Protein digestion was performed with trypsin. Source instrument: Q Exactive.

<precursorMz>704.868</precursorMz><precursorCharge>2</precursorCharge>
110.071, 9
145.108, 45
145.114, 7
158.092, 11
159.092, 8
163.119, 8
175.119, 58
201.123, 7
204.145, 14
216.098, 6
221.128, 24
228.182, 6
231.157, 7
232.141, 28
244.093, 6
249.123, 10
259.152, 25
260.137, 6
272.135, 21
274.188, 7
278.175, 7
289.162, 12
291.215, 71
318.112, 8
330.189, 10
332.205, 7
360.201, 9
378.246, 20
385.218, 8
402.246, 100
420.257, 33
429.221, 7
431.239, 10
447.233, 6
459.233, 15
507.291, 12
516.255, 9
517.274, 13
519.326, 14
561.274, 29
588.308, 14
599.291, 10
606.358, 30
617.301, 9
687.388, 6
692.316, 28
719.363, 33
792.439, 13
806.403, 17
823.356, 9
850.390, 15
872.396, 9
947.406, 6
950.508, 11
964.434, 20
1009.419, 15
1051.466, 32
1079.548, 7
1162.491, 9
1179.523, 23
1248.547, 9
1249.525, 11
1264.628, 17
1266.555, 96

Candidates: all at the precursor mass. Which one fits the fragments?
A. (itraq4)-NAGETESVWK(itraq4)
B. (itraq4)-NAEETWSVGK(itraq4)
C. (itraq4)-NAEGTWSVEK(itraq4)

C.

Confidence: 0.99
Annotated peaks:
291.215 → y1 +K(itraq4)
420.257 → y2 +E
519.326 → y3 +V
606.358 → y4 +S
792.439 → y5 +W
950.508 → y7 +GT
1079.548 → y8 +E
259.152 → b1 +(itraq4)-N
330.189 → b2 +A
459.233 → b3 +E
516.255 → b4 +G
617.301 → b5 +T
274.188 → y1-NH3
402.246 → y2-H2O
599.291 → b5-H2O
872.396 → b7-H2O
231.157 → a1
431.239 → a3
159.092 → imm W
145.108 → cleaved tag